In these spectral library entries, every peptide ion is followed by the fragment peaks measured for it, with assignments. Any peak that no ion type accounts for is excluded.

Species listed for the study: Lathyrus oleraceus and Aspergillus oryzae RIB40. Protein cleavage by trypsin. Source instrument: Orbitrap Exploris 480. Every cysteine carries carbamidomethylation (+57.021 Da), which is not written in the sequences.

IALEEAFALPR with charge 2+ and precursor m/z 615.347
120.081,"78" (immonium F);
157.134,"61" (a2);
175.119,"39" (y1);
185.129,"100" (b2);
456.289,"43" (y4);
603.359,"54" (y5);
674.400,"91" (y6);
803.442,"95" (y7);
932.475,"68" (y8);
1045.577,"77" (y9);
1116.618,"31" (y10)
Conf.: 99%